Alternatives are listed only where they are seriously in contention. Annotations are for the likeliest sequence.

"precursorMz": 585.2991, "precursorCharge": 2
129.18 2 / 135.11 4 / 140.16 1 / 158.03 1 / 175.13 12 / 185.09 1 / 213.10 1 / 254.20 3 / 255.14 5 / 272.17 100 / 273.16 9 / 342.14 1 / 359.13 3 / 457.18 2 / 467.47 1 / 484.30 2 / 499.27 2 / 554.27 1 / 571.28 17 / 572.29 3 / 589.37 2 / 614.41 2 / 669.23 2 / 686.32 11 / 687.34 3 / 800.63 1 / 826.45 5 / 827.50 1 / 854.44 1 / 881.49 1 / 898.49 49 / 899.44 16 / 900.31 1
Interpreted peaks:
y(2) 272.17
b(8) 898.49
b(5) 571.28
b(8)+i 899.44
y(1) 175.13
b(6) 686.32
y(2)-NH3 255.14
b(5)+i 572.29
y(2)-H2O 254.20
b(6)+i 687.34
y(4) 484.30
Best match: LVDSRDPDPR
Conf.: secure, 99%
Could also be: none in contention
Modifications: none
Bonds covered: 4 of 9
From protein: Pup deamidase/depupylase (dop, A0QZ49)
Location: 324-333
Species: Mycolicibacterium smegmatis

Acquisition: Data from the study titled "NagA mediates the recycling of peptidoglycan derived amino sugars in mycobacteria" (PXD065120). The biological source of the sample is Mycolicibacterium smegmatis. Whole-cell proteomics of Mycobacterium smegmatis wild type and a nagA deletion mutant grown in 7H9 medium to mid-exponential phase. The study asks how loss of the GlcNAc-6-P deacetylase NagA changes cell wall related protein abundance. Experimental condition: material: whole cells; medium: Middlebrook 7H9; time: mid-exponential phase (OD600 0.8); genotype: wild type. Enzyme: trypsin. The instrument used was Orbitrap Fusion. Expect fragment mass errors of up to 0.5 m/z.